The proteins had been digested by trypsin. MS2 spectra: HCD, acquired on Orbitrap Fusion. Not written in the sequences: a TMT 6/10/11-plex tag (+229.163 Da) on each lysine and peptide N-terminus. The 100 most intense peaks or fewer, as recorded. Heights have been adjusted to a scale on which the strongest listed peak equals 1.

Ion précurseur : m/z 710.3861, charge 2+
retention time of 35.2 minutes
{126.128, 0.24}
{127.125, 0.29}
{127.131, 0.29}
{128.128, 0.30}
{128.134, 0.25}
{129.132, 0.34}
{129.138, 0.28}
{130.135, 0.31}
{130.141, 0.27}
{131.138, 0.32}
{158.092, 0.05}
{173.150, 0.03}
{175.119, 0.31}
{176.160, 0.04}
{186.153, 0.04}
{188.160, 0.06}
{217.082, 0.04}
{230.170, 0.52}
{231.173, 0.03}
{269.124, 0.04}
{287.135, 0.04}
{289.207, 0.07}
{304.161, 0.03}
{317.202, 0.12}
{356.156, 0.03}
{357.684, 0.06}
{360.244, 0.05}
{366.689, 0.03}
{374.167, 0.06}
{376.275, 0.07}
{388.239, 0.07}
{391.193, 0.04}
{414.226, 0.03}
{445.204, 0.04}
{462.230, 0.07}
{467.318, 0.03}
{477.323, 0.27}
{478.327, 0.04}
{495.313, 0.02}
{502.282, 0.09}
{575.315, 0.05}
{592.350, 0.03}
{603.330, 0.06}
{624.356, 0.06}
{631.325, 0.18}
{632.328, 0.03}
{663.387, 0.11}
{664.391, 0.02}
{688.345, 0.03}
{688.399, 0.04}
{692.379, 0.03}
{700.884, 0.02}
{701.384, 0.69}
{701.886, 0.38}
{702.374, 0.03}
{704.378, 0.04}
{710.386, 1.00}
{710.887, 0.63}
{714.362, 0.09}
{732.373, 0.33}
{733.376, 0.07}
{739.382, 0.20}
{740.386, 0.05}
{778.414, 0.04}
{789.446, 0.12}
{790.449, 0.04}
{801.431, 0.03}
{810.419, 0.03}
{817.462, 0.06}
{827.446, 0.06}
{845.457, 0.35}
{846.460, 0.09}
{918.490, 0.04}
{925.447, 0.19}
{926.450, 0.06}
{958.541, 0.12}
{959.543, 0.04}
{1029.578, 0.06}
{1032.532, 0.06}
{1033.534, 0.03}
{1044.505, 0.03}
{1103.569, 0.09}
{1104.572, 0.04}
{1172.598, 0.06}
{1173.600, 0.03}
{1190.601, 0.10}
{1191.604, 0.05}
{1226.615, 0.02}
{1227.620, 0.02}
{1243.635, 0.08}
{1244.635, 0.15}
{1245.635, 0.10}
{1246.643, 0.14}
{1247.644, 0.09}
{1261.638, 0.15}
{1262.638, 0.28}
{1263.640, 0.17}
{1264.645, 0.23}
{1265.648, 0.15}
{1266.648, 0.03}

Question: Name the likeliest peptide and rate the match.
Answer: SANETLIASER (0.99)

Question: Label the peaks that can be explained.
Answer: 126.128 is reporter ion, 127.125 is reporter ion, 127.131 is reporter ion, 128.128 is reporter ion, 128.134 is reporter ion, 129.132 is reporter ion, 129.138 is reporter ion, 130.135 is reporter ion, 130.141 is reporter ion, 131.138 is reporter ion, 158.092 is y1-NH3, 175.119 is y1, 217.082 is internal SE, 230.170 is cleaved tag, 231.173 is cleaved tag M+1, 287.135 is y2-NH3, 289.207 is a1, 304.161 is y2, 317.202 is b1, 360.244 is a2, 374.167 is y3-NH3, 388.239 is b2, 391.193 is y3, 445.204 is y4-NH3, 462.230 is y4, 502.282 is b3, 575.315 is y5, 603.330 is a4, 631.325 is b4, 632.328 is b4 M+1, 688.399 is y6, 701.384 is parent-H2O 2+, 701.886 is parent-H2O 2+ M+1, 704.378 is a5, 710.386 is parent 2+, 710.887 is parent 2+ M+1, 714.362 is b5-H2O, 732.373 is b5, 733.376 is b5 M+1, 789.446 is y7, 790.449 is y7 M+1, 817.462 is a6, 827.446 is b6-H2O, 845.457 is b6, 846.460 is b6 M+1, 918.490 is y8, 958.541 is b7, 959.543 is b7 M+1, 1029.578 is b8, 1032.532 is y9, 1033.534 is y9 M+1, 1103.569 is y10, 1104.572 is y10 M+1

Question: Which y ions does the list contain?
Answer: y1, y2, y3, y4, y5, y6, y7, y8, y9 and y10.

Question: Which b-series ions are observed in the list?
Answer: b1, b2, b3, b4, b5, b6, b7 and b8.

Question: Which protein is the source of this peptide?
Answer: SAXO downstream of blistered (Sdb, A1Z9M5), residues 206 to 216.